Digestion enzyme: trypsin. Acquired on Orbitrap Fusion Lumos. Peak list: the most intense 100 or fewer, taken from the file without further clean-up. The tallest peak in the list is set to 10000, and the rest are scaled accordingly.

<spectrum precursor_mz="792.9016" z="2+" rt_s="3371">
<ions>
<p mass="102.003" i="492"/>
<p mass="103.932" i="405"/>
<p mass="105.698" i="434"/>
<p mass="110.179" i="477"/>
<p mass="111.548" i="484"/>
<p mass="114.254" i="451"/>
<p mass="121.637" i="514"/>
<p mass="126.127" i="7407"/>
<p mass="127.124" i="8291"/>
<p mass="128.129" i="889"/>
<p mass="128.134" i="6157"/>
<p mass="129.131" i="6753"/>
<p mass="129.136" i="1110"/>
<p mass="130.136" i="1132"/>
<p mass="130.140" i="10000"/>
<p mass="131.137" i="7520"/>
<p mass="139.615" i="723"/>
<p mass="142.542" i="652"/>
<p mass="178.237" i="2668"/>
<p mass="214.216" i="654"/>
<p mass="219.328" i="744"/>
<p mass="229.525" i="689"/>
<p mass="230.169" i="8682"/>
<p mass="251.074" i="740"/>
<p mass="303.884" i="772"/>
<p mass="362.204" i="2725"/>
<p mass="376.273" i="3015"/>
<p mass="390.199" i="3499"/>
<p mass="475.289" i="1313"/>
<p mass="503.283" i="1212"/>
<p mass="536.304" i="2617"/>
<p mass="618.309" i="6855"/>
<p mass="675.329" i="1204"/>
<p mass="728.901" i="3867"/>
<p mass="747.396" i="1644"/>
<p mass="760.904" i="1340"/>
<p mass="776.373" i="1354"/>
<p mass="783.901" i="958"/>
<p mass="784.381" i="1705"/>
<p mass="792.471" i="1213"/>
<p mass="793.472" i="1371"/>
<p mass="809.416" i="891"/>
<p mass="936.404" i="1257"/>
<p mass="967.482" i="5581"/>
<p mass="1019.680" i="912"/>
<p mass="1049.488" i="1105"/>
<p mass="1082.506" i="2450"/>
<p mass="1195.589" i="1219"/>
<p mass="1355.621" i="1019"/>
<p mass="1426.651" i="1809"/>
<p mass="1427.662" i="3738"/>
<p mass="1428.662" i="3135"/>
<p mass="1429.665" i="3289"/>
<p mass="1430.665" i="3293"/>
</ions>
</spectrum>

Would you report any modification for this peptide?
Yes. Modification list: a TMT 6/10/11-plex tag on the N-terminus, carbamidomethylation on C1, carbamidomethylation on C6, carbamidomethylation on C8 and a TMT 6/10/11-plex tag on K9.

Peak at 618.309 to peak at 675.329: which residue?
The residue mass of glycine (G) is 57.021, which matches the gap of 57.020.

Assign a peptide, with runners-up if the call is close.
1. (+229.16)-C(+57.02)IDGTC(+57.02)IC(+57.02)K(+229.16), 99%

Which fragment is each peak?
130.140 -> reporter ion; 230.169 -> whole tag; 127.124 -> reporter ion; 131.137 -> reporter ion; 126.127 -> reporter ion; 618.309 -> b3; 129.131 -> reporter ion; 128.134 -> reporter ion; 967.482 -> y6; 390.199 -> b1; 376.273 -> y1; 362.204 -> a1; 536.304 -> y2; 1082.506 -> y7; 784.381 -> p-NH3(2+); 776.373 -> b5; 475.289 -> a2; 936.404 -> b6; 1195.589 -> y8; 503.283 -> b2; 675.329 -> b4; 130.136 -> reporter ion; 129.136 -> reporter ion; 1049.488 -> b7; 809.416 -> y4; 128.129 -> reporter ion